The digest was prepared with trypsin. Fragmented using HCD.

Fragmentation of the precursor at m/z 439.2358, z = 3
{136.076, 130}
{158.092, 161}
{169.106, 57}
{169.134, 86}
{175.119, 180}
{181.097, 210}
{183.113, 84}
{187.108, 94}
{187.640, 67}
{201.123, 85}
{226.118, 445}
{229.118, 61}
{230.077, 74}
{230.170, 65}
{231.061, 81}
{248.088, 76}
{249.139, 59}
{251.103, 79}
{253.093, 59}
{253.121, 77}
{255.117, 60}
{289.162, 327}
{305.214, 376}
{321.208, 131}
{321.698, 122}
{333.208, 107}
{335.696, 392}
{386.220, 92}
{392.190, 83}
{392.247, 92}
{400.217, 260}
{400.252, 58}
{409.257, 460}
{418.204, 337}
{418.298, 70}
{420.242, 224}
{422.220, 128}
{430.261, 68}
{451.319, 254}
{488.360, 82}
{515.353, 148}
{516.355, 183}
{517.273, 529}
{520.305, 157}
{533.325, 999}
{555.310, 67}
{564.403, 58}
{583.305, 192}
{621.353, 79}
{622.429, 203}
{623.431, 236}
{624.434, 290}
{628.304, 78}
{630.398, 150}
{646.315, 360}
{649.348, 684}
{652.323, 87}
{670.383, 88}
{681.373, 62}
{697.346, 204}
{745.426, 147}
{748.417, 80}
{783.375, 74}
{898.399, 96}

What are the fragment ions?
y1 +R 175.12 | y3 +GG 289.16 | y4 +E 418.20 | y5 +V 517.27 | y6 +E 646.32 | y7 +H 783.38 | y7(2+) 392.19 | y8 +D 898.40 | b1 +[+304.2071]-L 418.30 | b2 +D 533.33 | b3 +H 670.38 | b3(2+) 335.70 | b4(2+) +E 400.22 | y1-NH3 158.09 | y6-H2O 628.30 | tag ion 305.21

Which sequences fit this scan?
[+304.2071]-LDHEVEGGR
How sure: almost certain, 99%

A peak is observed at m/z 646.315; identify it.
mz=646.315; ion=y6; description=the last 6 residues (EVEGGR), charge 1+

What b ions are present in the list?
b1, b2, b3 and b4.